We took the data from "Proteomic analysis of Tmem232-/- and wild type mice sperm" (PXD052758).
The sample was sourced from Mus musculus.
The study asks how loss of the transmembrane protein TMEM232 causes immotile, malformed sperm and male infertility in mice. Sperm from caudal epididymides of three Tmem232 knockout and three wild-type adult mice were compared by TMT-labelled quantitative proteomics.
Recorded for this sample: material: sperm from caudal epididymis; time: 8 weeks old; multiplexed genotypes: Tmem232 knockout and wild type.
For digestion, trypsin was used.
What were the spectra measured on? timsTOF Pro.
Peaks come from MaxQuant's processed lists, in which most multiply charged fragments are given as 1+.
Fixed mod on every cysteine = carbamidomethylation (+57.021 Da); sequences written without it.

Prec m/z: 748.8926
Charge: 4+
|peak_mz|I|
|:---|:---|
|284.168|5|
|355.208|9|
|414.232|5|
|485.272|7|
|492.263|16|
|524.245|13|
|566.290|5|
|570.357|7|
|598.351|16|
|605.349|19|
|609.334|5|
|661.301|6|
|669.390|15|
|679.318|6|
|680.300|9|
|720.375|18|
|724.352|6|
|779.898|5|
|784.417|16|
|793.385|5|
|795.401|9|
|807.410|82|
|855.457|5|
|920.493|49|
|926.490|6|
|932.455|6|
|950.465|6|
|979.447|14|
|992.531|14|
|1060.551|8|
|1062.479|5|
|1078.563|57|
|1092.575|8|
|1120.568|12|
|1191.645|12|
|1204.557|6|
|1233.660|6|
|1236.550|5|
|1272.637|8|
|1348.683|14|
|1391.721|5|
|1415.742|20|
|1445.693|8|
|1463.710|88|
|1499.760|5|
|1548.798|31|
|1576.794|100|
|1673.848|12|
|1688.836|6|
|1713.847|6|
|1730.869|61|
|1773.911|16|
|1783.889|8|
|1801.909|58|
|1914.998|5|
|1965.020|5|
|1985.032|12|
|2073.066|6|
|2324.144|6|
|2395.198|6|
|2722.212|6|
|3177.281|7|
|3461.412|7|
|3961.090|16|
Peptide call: KVADALAS(+27.99)AAGHLDDLPGALSALSDLHAHK (confidence 90%)
PTMs: formylation on S8; Molecular formula: C130H210N38O43; Calculated monoisotopic mass: 2991.5414 Da; Mass error: -0.0 ppm; Intensity explained: 79%; Bond coverage: 23 of 29; Source protein: Hemoglobin subunit alpha (Hba, P01942); Residues: 62-91; Measured neutral mass: 2991.541 Da; Order taken from the database: K1-D4, G11-H12, S21-A22, H29-K30
Assigned peaks:
b16: 1576.794
b15: 1463.710
y7: 807.410
b18: 1730.869
b19: 1801.909
y10: 1078.563
y8: 920.493
a16: 1548.798
y5: 605.349
y6: 720.375
b6: 598.351
a19: 1773.911
b8: 784.417
y4: 492.263
b7: 669.390
b14: 1348.683
b17: 1673.848
b12: 1120.568
y11: 1191.645
y3: 355.208
y10-H2O: 1060.551
b15-H2O: 1445.693
a12: 1092.575
b19-H2O: 1783.889
b5: 485.272
a6: 570.357
b10: 926.490
y24: 2395.198
y23: 2324.144
b13: 1233.660
b18-NH3: 1713.847
b22: 2073.066
b16-H2O^2: 779.898
b4: 414.232
b20: 1914.998
y2: 284.168
b9: 855.457